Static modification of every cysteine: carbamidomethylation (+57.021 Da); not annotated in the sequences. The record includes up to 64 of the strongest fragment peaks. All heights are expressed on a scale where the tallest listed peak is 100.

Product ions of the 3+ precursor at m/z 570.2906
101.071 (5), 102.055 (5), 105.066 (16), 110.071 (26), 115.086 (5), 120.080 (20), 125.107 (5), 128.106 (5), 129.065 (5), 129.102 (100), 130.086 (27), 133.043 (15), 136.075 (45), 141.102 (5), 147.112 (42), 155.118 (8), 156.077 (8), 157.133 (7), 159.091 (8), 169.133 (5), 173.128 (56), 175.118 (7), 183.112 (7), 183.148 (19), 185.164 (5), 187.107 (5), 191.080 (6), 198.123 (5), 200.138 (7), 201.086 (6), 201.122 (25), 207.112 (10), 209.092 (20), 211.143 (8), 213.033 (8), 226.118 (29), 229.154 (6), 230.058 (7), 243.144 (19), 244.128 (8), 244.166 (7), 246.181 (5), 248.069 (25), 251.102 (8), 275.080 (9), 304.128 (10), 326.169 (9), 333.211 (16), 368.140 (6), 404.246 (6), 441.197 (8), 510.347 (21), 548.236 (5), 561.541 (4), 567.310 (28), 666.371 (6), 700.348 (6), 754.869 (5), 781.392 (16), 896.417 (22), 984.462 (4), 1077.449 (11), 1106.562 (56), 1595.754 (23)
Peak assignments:
147.112 → y1 +K
246.181 → y2 +V
333.211 → y3 +S
404.246 → y4 +A
567.310 → y5 +Y
666.371 → y6 +V
1106.562 → y10
754.869 → y13²⁺ +CNK
1595.754 → y14 +S
201.122 → b2 +LS
700.348 → b6
129.102 → y1-H2O
130.086 → y1-NH3
229.154 → y2-NH3
183.112 → b2-H2O
781.392 → b7-H2O
896.417 → b8-H2O
173.128 → a2
187.107 → int(SV)
230.058 → int(SC-H2O)
243.144 → int(NK)
248.069 → int(SC)
275.080 → int(CN)
441.197 → int(PVDE)
102.055 → imm. E
133.043 → imm. C(cam)
136.075 → imm. Y
Putative peptide: LSCNKPVDEVYASVK 0.99
Monoisotopic mass: 1707.8502 Da
Precursor mass error: -0.1 ppm
Observed mass: 1707.850 Da
Stretches of unproven order: C3-K5, V7-E9

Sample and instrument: Proteins were subjected to digestion with trypsin. What were the spectra measured on? Q Exactive. Note that fragments of known charge are reported as if singly charged.